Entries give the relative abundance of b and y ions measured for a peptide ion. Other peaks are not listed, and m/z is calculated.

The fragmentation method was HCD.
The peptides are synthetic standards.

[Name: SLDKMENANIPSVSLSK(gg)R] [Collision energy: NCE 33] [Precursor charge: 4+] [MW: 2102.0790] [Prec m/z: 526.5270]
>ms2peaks
704.40/100.0(y5) 494.28/66.0(y8++) 504.29/60.0(y3) 890.51/40.0(y7) 987.56/34.0(y8) 617.37/32.0(y4) 803.47/26.0(y6) 1003.45/26.0(b9) 201.12/23.0(b2) 818.37/12.0(b7)
889.41/11.0(b8) 1116.54/11.0(b10) 175.12/9.0(y1) 417.26/9.0(y2) 502.23/6.0(b9++) 352.71/4.0(y5++) 402.24/4.0(y6++) 575.29/4.0(b5) 329.86/3.0(y8+++) 409.69/3.0(b7++)
445.21/3.0(b8++) 550.82/3.0(y9++) 558.77/3.0(b10++) 316.15/2.0(b3)
$$$$

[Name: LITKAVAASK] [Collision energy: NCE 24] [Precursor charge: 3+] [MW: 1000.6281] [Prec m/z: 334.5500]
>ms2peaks
388.24/100.0(y8++) 444.78/56.0(y9++) 546.32/51.0(y6) 376.22/25.0(y4) 337.71/22.0(y7++) 234.14/13.0(y2) 227.18/12.0(b2) 475.29/12.0(y5) 305.18/11.0(y3) 674.42/10.0(y7)
147.11/7.0(y1) 775.47/5.0(y8) 188.61/2.0(y4++) 527.36/2.0(b5) 626.42/1.0(b6)
$$$$

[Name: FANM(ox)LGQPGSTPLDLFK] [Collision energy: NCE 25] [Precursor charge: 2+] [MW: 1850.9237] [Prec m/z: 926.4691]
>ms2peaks
1074.58/100.0(y10) 778.36/30.0(b7) 1259.66/21.0(y12) 732.43/20.0(y6) 593.28/13.0(b5) 480.19/12.0(b4) 294.18/8.0(y2) 333.16/7.0(b3) 833.48/6.0(y7) 1372.75/6.0(y13)
407.27/5.0(y3) 650.30/5.0(b6) 147.11/4.0(y1) 522.29/4.0(y4) 817.42/4.0(y15++) 977.53/4.0(y9) 1120.51/4.0(b11) 1202.64/4.0(y11) 920.51/3.0(y8) 1019.46/2.0(b10)
219.11/1.0(b2) 932.43/1.0(b9)
$$$$

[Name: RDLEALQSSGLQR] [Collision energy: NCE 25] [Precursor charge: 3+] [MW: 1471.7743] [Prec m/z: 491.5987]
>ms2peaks
585.30/100.0(b5) 647.35/68.0(y6) 698.38/45.0(b6) 473.28/26.0(y4) 560.32/26.0(y5) 775.41/19.0(y7) 349.70/14.0(b6++) 514.26/14.0(b4) 826.44/8.0(b7) 293.15/6.0(b5++)
303.18/6.0(y2) 388.21/6.0(y7++) 413.72/5.0(b7++) 457.24/5.0(b8++) 175.12/4.0(y1) 324.18/4.0(y6++) 416.26/4.0(y3) 280.66/3.0(y5++) 385.22/1.0(b3) 444.75/1.0(y8++)
913.47/1.0(b8)
$$$$

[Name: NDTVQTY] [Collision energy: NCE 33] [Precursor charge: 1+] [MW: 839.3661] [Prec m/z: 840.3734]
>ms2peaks
230.08/100.0(b2) 331.12/89.6(b3) 182.08/64.6(y1) 430.19/18.8(b4) 283.13/14.6(y2) 411.19/14.6(y3) 558.25/6.2(b5) 659.30/6.2(b6)
$$$$

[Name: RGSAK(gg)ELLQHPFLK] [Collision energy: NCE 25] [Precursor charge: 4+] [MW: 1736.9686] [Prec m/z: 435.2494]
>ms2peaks
562.83/100.0(y9++) 498.31/86.0(y8++) 504.32/72.0(y4) 372.20/63.0(b4) 441.76/60.0(y7++) 307.67/44.0(b5++) 252.66/39.0(y4++) 641.38/27.0(y5) 147.11/20.0(y1) 769.44/16.0(y6)
456.27/15.0(y10+++) 882.52/12.0(y7) 301.16/11.0(b3) 385.22/11.0(y6++) 428.74/11.0(b7++) 617.84/11.0(b10++) 260.20/9.0(y2) 412.23/9.0(b10+++) 485.28/8.0(b8++) 739.90/7.0(b12++)
321.19/6.0(y5++) 479.95/5.0(y11+++) 493.60/5.0(b12+++) 531.29/5.0(b13+++) 614.34/5.0(b5) 683.90/5.0(y10++) 743.38/5.0(b6) 549.31/4.0(b9++) 214.13/2.0(b2) 332.54/2.0(y8+++)
666.36/1.0(b11++) 856.46/1.0(b7) 969.55/1.0(b8) 995.60/1.0(y8) 1097.61/1.0(b9)
$$$$

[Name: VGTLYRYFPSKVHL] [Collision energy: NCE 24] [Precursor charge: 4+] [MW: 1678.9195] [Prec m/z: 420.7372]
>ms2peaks
527.62/100.0(y13+++) 680.41/27.0(y6) 437.24/22.0(y10+++) 508.62/21.0(y12+++) 711.90/21.0(y11++) 655.36/20.0(y10++) 340.71/19.0(y6++) 474.93/10.0(y11+++) 269.16/7.0(y2) 132.10/6.0(y1)
583.36/6.0(y5) 157.10/5.0(b2) 573.82/4.0(y9++) 368.23/3.0(y3) 438.24/3.0(b11+++) 496.32/2.0(y4) 414.24/1.0(y7++) 656.86/1.0(b11++)
$$$$

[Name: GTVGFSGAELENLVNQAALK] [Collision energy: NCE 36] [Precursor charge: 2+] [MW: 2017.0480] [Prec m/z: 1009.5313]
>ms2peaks
644.37/100.0(y6) 402.27/50.0(y4) 743.44/48.0(y7) 331.23/43.0(y3) 147.11/34.0(y1) 260.20/33.0(y2) 315.17/31.0(b4) 530.33/31.0(y5) 970.57/29.0(y9) 1099.61/28.0(y10)
1212.69/21.0(y11) 159.08/20.0(b2) 856.53/18.0(y8) 258.14/11.0(b3) 1556.83/11.0(y15) 1341.74/10.0(y12) 1469.80/9.0(y14) 462.23/6.0(b5) 677.33/6.0(b8) 606.29/5.0(b7)
1412.77/5.0(y13) 806.37/4.0(b9) 919.45/2.0(b10) 1162.54/1.0(b12)
$$$$

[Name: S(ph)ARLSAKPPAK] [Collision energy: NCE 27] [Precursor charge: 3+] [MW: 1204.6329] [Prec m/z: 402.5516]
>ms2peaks
412.26/100.0(y4) 206.63/30.0(y4++) 147.11/19.0(y1) 315.20/19.0(y3) 530.27/7.0(b10++) 666.30/6.0(b6) 218.15/3.0(y2) 595.26/3.0(b5) 611.39/3.0(y6) 698.42/3.0(y7)
270.68/2.0(y5++) 349.71/2.0(y7++) 395.14/2.0(b3) 508.23/2.0(b4) 519.82/2.0(y10++) 794.39/2.0(b7) 306.20/1.0(y6++) 446.23/1.0(b8++) 484.31/1.0(y9++)
$$$$

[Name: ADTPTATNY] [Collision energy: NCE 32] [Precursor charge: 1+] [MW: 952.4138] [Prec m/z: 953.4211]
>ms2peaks
666.31/100.0(y6) 468.21/94.0(y4) 486.22/68.0(b5) 288.12/57.0(b3) 557.26/43.0(b6) 296.12/42.0(y2) 397.17/30.0(y3) 658.30/24.0(b7) 569.26/22.0(y5) 767.36/22.0(y7)
$$$$

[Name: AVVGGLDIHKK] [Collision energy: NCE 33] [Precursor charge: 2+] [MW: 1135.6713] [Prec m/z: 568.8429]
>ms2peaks
867.50/100.0(y8) 966.57/64.0(y9) 171.11/61.0(b2) 483.79/58.0(y9++) 434.26/29.0(y8++) 412.27/21.0(y3) 810.48/21.0(y7) 525.35/16.0(y4) 640.38/14.0(y5) 275.21/10.0(y2)
405.75/8.0(y7++) 270.18/7.0(b3) 147.11/6.0(y1) 533.32/6.0(y10++) 753.46/6.0(y6) 327.20/3.0(b4) 612.34/3.0(b7) 377.23/2.0(y6++) 862.48/2.0(b9) 990.57/2.0(b10)
384.22/1.0(b5)
$$$$

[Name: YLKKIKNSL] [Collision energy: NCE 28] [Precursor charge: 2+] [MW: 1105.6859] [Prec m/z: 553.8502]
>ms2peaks
830.55/100.0(y7) 415.78/74.0(y7++) 702.45/70.0(y6) 488.30/46.0(b8++) 472.32/37.0(y8++) 574.36/30.0(y5) 277.15/28.0(b2) 444.79/25.0(b7++) 461.27/23.0(y4) 646.43/21.0(b5)
219.13/14.0(y2) 533.34/13.0(b4) 774.52/11.0(b6) 333.18/9.0(y3) 943.63/8.0(y8) 888.57/7.0(b7) 405.25/6.0(b3) 387.77/4.0(b6++) 132.10/3.0(y1)
$$$$

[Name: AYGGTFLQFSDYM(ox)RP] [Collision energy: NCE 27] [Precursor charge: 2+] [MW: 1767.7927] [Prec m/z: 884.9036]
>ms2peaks
931.40/100.0(y7) 1059.46/94.0(y8) 784.33/73.0(y6) 1172.54/61.0(y9) 1319.61/33.0(y10) 582.27/23.0(y4) 697.30/22.0(y5) 272.17/17.0(y2) 235.11/16.0(b2) 597.27/15.0(b6)
710.35/14.0(b7) 419.21/13.0(y3) 838.41/12.0(b8) 1534.70/10.0(y13) 450.20/9.0(b5) 1420.66/8.0(y11) 849.39/7.0(y14++) 292.13/6.0(b3) 985.48/6.0(b9) 767.85/4.0(y13++)
1477.68/4.0(y12) 827.37/3.0(b14++)
$$$$

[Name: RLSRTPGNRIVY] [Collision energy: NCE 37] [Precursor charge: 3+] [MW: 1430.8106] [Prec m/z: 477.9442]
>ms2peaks
818.45/100.0(y7) 182.08/89.8(y1) 257.17/59.2(b4++) 638.36/57.1(y11++) 721.40/44.9(y6) 441.75/30.6(b8++) 581.82/26.5(y10++) 281.15/18.4(y2) 919.50/18.4(y8) 664.38/16.3(y5)
270.19/14.3(b2) 307.69/14.3(b5++) 357.22/14.3(b3) 384.73/14.3(b7++) 538.30/14.3(y9++) 409.73/8.2(y7++) 460.25/6.1(y8++) 550.33/6.1(y4)
$$$$